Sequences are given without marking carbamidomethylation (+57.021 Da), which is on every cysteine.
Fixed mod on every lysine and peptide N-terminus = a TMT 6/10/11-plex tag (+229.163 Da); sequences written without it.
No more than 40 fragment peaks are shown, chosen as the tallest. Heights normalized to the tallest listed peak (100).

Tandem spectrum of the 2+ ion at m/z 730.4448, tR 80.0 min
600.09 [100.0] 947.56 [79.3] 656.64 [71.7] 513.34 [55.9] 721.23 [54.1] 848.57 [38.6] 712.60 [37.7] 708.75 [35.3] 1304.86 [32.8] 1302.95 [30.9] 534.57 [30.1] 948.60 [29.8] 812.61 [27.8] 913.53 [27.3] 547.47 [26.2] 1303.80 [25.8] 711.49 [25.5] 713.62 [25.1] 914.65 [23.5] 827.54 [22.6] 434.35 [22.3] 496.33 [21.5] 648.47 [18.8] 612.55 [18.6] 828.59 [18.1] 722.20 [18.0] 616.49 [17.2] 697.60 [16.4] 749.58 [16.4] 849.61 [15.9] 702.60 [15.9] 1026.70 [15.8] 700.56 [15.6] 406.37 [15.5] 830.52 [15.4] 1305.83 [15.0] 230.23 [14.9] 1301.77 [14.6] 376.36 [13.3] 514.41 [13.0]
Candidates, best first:
#1 GFLTTVVPLQR, near certain
Chemical formula: C65[13C]4H115N16[15N]O17
Mass error: -0.7 ppm
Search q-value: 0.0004
Order not shown by the fragments: G1-F2, P8-R11
Fragment ions: {"406.37": "a2", "434.35": "b2", "496.33": "y4-NH3", "513.34": "y4", "514.41": "y4 iso1", "547.47": "b3", "612.55": "y5", "648.47": "b4", "711.49": "y6", "721.23": "precursor-H2O++", "749.58": "b5", "812.61": "y7", "830.52": "b6-H2O", "848.57": "b6", "849.61": "b6 iso1", "913.53": "y8", "947.56": "b7", "948.60": "b7 iso1", "1026.70": "y9"}

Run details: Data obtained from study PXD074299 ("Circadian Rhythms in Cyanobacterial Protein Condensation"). The material is from Synechococcus elongatus PCC 7942 = FACHB-805. Sample details: strain: PCC 7942; time: dusk; extract: insoluble pellet fraction. Protease: trypsin. Acquired on Orbitrap Fusion Lumos with CID. The fragment scans are low resolution (about ±0.5 m/z).